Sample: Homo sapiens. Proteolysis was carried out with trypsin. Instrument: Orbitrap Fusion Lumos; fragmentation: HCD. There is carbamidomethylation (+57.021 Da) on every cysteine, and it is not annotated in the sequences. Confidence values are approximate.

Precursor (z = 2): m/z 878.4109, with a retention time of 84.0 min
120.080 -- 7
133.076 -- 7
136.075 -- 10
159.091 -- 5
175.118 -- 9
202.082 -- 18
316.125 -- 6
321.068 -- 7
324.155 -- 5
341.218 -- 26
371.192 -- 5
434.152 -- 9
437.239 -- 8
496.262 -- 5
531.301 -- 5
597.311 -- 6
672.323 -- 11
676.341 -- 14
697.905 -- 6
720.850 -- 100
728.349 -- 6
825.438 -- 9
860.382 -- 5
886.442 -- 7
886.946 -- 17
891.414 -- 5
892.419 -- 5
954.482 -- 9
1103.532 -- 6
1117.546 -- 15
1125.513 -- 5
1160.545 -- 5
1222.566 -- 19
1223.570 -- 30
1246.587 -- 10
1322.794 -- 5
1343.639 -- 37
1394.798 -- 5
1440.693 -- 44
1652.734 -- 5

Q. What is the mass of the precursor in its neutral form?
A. Applying (m/z − 1.00728) × 2 yields 1754.807 Da.

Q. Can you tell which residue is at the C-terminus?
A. It is arginine (R).

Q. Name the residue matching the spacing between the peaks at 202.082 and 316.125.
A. The distance between the peaks is 114.043, which fits the residue mass of asparagine (N), 114.043.

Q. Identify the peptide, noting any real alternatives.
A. NSNPPEYEFFWGLR [99%]

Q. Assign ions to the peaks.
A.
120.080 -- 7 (immonium F)
133.076 -- 7 (?)
136.075 -- 10 (immonium Y)
159.091 -- 5 (immonium W)
175.118 -- 9 (y1)
202.082 -- 18 (b2)
316.125 -- 6 (b3)
321.068 -- 7 (?)
324.155 -- 5 (int. PPE)
341.218 -- 26 (?)
371.192 -- 5 (?)
434.152 -- 9 (?)
437.239 -- 8 (?)
496.262 -- 5 (?)
531.301 -- 5 (y4)
597.311 -- 6 (?)
672.323 -- 11 (y10²⁺)
676.341 -- 14 (?)
697.905 -- 6 (?)
720.850 -- 100 (y11²⁺)
728.349 -- 6 (?)
825.438 -- 9 (y6)
860.382 -- 5 (?)
886.442 -- 7 (?)
886.946 -- 17 (?)
891.414 -- 5 (?)
892.419 -- 5 (?)
954.482 -- 9 (y7)
1103.532 -- 6 (?)
1117.546 -- 15 (y8)
1125.513 -- 5 (?)
1160.545 -- 5 (?)
1222.566 -- 19 (?)
1223.570 -- 30 (?)
1246.587 -- 10 (y9)
1322.794 -- 5 (?)
1343.639 -- 37 (y10)
1394.798 -- 5 (?)
1440.693 -- 44 (y11)
1652.734 -- 5 (?)

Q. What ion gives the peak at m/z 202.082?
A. At m/z 202.082: b2, corresponding to the first 2 residues (NS), charge 1+.